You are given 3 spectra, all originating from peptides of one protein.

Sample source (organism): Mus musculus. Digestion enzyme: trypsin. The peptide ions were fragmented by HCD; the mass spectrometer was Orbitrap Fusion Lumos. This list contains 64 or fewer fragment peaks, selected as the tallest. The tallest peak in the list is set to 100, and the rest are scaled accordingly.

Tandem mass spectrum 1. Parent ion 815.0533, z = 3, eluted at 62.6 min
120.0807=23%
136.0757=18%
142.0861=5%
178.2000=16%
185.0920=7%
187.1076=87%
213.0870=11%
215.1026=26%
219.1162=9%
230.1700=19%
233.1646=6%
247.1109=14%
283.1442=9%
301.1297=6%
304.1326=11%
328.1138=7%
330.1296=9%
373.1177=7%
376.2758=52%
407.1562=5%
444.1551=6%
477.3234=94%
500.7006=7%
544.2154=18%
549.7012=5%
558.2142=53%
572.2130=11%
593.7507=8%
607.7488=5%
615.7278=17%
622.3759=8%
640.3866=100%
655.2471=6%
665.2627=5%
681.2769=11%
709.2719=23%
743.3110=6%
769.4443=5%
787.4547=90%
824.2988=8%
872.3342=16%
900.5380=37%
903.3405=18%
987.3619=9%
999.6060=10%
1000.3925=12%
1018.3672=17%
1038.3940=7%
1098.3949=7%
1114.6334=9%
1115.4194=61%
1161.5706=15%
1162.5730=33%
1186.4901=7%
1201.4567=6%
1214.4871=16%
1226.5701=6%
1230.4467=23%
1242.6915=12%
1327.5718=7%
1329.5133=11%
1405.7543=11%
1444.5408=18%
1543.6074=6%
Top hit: DVDPDC(cam)AQHYQDVLFYTK(tmt)
Match probability: 0.99
Lower-ranked matches: n/a
Marked peaks: y1 376.2758; y2 477.3234; y3 640.3866; y4 787.4547; y5 900.5380; y6 999.6060; y7 1114.6334; y8 1242.6915; y9 1405.7543; b2 215.1026; b3 330.1296; b9 1038.3940; b10 1201.4567; b11 1329.5133; b11^2+ 665.2627; b12 1444.5408; b13 1543.6074; y3-H2O 622.3759; y4-H2O 769.4443; a2 187.1076; internal DP-CO 185.0920; internal DP 213.0870; internal HY 301.1297; internal DPD 328.1138; internal PDC(cam) 373.1177; internal YQD 407.1562; internal PDC(cam)A 444.1551; internal HYQD 544.2154; internal PDC(cam)AQ 572.2130; internal PDC(cam)AQH 709.2719; immonium F 120.0807; immonium Y 136.0757; tag ion 230.1700

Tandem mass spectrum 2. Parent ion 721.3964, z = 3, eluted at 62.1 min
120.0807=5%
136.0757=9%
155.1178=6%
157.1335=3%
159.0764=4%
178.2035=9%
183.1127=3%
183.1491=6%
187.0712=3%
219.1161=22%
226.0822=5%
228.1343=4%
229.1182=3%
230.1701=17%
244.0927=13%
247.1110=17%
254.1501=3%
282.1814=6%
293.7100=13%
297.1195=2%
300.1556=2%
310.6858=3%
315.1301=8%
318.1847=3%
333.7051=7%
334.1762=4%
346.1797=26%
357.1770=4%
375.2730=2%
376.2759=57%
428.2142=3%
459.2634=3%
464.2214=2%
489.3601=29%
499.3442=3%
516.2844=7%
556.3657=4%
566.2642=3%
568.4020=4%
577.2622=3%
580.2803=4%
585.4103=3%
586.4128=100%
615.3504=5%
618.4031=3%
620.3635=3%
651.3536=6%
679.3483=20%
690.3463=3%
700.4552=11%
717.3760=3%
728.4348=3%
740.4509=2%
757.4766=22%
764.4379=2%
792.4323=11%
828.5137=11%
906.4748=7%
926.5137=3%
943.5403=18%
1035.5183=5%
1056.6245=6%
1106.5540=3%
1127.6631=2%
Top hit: M(ox)VVLGYINEAIDAGNPLK(tmt)
Match probability: 0.99
Lower-ranked matches: n/a
Marked peaks: y1 376.2759; y2 489.3601; y3 586.4128; y3^2+ 293.7100; y4 700.4552; y5 757.4766; y6 828.5137; y7 943.5403; y8 1056.6245; y9 1127.6631; b2 247.1110; b3 346.1797; b4 459.2634; b5 516.2844; b6 679.3483; b7 792.4323; b8 906.4748; b9 1035.5183; b10 1106.5540; y3-H2O 568.4020; y5-NH3 740.4509; y7-NH3 926.5137; b2-CH4SO 183.1127; b3-CH4SO 282.1814; b6-CH4SO 615.3504; b7-CH4SO 728.4348; a2 219.1161; a3 318.1847; a6 651.3536; a7 764.4379; internal DA-CO 159.0764; internal DA 187.0712; internal NE-H2O 226.0822; internal IN 228.1343; internal ID 229.1182; internal NE 244.0927; internal NEA-H2O 297.1195; internal AID 300.1556; internal NEA 315.1301; internal LGY 334.1762; internal INE 357.1770; internal INEA 428.2142; immonium Y 136.0757; tag ion 230.1701

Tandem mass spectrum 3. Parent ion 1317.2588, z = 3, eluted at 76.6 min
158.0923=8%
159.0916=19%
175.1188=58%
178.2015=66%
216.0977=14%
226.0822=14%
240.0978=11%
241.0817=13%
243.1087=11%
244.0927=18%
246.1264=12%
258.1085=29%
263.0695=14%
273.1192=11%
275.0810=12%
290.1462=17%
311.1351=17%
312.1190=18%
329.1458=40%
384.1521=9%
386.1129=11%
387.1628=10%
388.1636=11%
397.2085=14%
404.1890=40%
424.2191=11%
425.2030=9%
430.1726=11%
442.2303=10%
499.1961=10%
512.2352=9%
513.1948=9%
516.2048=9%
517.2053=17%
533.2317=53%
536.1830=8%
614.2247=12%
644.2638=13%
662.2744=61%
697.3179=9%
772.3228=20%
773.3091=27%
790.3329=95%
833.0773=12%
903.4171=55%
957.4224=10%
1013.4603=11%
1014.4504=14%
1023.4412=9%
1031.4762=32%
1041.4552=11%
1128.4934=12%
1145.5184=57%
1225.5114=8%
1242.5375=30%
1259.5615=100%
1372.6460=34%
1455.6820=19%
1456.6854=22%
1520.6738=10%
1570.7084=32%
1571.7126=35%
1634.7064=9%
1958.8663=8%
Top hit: QEALSQGQDTLSWNEIQNC(cam)IDM(ox)INNQIQEENDR
Match probability: 0.99
Lower-ranked matches: n/a
Marked peaks: y1 175.1188; y2 290.1462; y3 404.1890; y4 533.2317; y5 662.2744; y6 790.3329; y7 903.4171; y8 1031.4762; y9 1145.5184; y10 1259.5615; y11 1372.6460; y13 1634.7064; b2 258.1085; b3 329.1458; b4 442.2303; b9 957.4224; y1-NH3 158.0923; y2-NH3 273.1192; y3-NH3 387.1628; y4-NH3 516.2048; y5-H2O 644.2638; y6-H2O 772.3228; y6-NH3 773.3091; y8-H2O 1013.4603; y8-NH3 1014.4504; y9-NH3 1128.4934; y10-NH3 1242.5375; y12-CH4SO 1455.6820; y13-CH4SO 1570.7084; b2-H2O 240.0978; b2-NH3 241.0817; b3-H2O 311.1351; b3-NH3 312.1190; b4-H2O 424.2191; b4-NH3 425.2030; b5-NH3 512.2352; b7-NH3 697.3179; b10-NH3 1041.4552; internal SQ 216.0977; internal QN 243.1087; internal QD 244.0927; internal DM(ox) 263.0695; internal NC(cam) 275.0810; internal SWN 388.1636; internal WNE 430.1726; internal SWNE 517.2053; internal C(cam)IDM(ox) 536.1830; immonium W 159.0916; y12-CH4SO isotope 1456.6854; y13-CH4SO isotope 1571.7126

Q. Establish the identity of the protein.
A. Ras GTPase-activating-like protein IQGAP2 (Iqgap2, Q3UQ44).